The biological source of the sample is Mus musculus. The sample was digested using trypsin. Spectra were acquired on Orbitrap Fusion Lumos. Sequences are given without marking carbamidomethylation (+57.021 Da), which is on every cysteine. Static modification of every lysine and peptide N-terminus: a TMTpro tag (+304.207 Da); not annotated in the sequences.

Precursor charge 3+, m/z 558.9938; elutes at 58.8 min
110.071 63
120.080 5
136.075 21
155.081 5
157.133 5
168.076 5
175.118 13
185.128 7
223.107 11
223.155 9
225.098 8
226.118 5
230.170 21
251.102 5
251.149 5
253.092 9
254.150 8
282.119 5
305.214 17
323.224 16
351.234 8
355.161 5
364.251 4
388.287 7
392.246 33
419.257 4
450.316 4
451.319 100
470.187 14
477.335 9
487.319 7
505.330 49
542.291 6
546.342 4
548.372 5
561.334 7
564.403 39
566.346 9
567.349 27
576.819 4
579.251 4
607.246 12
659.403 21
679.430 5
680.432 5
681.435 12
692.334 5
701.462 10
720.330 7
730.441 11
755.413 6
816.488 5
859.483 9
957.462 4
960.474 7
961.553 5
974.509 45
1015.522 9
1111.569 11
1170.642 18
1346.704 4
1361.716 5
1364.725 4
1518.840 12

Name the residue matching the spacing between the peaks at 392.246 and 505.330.
Gap of 113.084 observed, consistent with residue mass 113.084 for leucine or isoleucine (L/I).

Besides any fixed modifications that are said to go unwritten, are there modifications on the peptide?
No, none to report.

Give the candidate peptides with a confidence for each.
{"SLPGAEDHIK": "99%"}

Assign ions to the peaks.
451.319 y(1), 564.403 y(2), 701.462 y(3), 351.234 y(3)(2+), 816.488 y(4), 1170.642 y(8), 392.246 b(1), 505.330 b(2), 659.403 b(4), 730.441 b(5), 859.483 b(6), 974.509 b(7), 1111.569 b(8), 576.819 y(8)-18(2+), 487.319 b(2)-18, 364.251 a(1), 477.335 a(2), 155.081 int(PG), 223.155 int(HI-28), 225.098 int(DH-28), 226.118 int(PGA), 251.149 int(HI), 253.092 int(DH), 355.161 int(PGAE), 470.187 int(PGAED), 607.246 int(PGAEDH), 110.071 immonium H, 305.214 tag ion

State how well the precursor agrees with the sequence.
Taking 558.9939 as the calculated m/z, the error equals -0.1 ppm.